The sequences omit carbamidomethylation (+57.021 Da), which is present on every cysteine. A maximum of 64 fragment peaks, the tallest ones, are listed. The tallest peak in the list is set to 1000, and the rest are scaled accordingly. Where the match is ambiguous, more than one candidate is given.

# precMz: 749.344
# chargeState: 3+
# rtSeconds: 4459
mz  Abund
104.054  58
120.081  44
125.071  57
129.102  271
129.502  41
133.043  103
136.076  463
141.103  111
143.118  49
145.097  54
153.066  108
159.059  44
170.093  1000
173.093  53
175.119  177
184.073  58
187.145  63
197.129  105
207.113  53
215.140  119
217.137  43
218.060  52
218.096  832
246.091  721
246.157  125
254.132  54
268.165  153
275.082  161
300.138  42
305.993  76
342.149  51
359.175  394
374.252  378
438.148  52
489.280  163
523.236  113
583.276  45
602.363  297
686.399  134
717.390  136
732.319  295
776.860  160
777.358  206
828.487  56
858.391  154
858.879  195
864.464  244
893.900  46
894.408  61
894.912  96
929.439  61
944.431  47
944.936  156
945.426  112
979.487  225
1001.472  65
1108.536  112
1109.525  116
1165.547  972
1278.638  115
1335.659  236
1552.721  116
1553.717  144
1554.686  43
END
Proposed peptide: NMITAYGCGIGEDFDIDKAR [99%]
Cleavages seen: 16 of 19
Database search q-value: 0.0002
Protein match: DNA gyrase subunit B (gyrB, Q18C89)
Residues: 469-488
Species: Clostridioides difficile
Order taken from the database: N1-M2, T4-A5, G7-C8
Fragment annotation:
imm. M 104.05
imm. F 120.08
imm. C(cam) 133.04
imm. Y 136.08
TA-CO internal 145.10
TA internal 173.09
y1 175.12
IT-CO internal 187.15
IT-H2O internal 197.13
IT internal 215.14
GC internal 218.06
a2 218.10
b2 246.09
y2 246.16
GCG internal 275.08
b3-NH3 342.15
b3 359.18
y3 374.25
YGCG internal 438.15
y4 489.28
y10(2+) 583.28
y5 602.36
y6 717.39
y14(2+) 776.86
y14(2+) 13C 777.36
y15(2+) 858.39
y7 864.46
y17(2+) 944.43
y8 979.49
y9 1108.54
y10 1165.55
y11 1278.64
y12 1335.66
y14 1552.72
y14 13C 1553.72

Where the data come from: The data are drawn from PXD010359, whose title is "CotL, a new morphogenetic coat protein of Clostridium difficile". Derived from Clostridioides difficile 630. Experimental condition: strain: 630; material: spores; extract: total spore proteins, urea 8 M. enzyme=trypsin. Instrument: Q Exactive HF (fragmentation by HCD).